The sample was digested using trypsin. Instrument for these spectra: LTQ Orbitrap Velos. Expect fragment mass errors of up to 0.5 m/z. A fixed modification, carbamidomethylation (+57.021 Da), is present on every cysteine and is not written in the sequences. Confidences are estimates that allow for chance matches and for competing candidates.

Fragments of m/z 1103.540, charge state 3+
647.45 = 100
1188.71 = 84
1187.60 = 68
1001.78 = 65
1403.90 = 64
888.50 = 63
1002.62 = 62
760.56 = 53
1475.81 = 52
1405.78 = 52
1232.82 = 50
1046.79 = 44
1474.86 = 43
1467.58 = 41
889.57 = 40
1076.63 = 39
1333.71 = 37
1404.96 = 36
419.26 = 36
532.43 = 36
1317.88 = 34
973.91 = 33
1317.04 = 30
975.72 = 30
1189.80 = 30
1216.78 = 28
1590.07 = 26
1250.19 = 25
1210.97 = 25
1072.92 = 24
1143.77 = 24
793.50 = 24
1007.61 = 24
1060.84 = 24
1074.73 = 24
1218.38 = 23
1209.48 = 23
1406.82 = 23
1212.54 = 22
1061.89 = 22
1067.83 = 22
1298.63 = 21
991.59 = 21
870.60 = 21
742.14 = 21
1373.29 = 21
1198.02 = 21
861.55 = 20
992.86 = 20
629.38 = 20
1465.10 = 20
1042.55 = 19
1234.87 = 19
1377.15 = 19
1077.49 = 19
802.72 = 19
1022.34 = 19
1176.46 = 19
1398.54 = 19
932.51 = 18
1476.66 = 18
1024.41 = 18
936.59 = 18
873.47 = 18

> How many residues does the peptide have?
The peptide has 29 residues.

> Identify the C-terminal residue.
Residue: lysine (K).

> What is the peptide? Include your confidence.
LDNWGKFNAWTAQTNSASEWLQIDLGSQK (confidence 0.99)

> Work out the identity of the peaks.
419.26 [y(4)]; 532.43 [y(5)]; 629.38 [y(6)-H2O]; 647.45 [y(6)]; 760.56 [y(7)]; 861.55 [b(7)]; 870.60 [y(8)-H2O]; 888.50 [y(8)]; 889.57 [y(8) iso1]; 975.72 [b(8)]; 1001.78 [y(9)]; 1046.79 [b(9)]; 1187.60 [y(10)]; 1232.82 [b(10)]; 1317.04 [y(11)]; 1333.71 [b(11)]; 1403.90 [y(12)]; 1404.96 [y(12) iso1]; 1474.86 [y(13)]

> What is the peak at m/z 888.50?
The ion y(8) accounts for m/z 888.50: the last 8 residues (QIDLGSQK), charge 1+.

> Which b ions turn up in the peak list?
b7, b8, b9, b10 and b11.

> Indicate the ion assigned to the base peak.
The m/z 647.45 peak is y(6), meaning the last 6 residues (DLGSQK), charge 1+.

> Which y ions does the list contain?
y4, y5, y6, y7, y8, y9, y10, y11, y12 and y13.